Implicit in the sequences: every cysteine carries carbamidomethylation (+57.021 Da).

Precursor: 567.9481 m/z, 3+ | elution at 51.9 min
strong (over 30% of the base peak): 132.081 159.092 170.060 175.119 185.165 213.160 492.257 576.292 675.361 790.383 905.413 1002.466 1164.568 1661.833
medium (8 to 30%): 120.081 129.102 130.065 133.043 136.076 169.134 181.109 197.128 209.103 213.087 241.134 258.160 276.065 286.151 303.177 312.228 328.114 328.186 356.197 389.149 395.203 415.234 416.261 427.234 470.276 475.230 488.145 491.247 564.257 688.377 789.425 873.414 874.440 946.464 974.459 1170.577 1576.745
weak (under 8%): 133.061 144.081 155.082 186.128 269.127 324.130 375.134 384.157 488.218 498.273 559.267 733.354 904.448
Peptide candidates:
#1 VIVLDCPDDVCIQR - 99%
Formula: C71H120N20O24S2
Matched intensity: 41%
Bond coverage: 10 of 13
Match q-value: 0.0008
Peptide ends: one end was not made by the enzyme
Residues whose order the peaks leave open: V1-I2, L4-C6
Peak annotations: y1 at 175.119, y2 at 303.177, y3 at 416.261, y4 at 576.292, y5 at 675.361, y6 at 790.383, y7 at 905.413, y8 at 1002.466, b2 at 213.160, b3 at 312.228, y2-NH3 at 286.151, y4-NH3 at 559.267, a2 at 185.165, PDD internal at 328.114, VLD internal at 328.186, DVC internal at 375.134, LDC internal at 389.149, DCPD internal at 488.145, VLDC internal at 488.218, imm C(cam) at 133.043

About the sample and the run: organism=Schistosoma mansoni. Sample conditions: material: esophageal fragment; time: adult, 45 days after mouse infection. The proteins were cleaved with trypsin.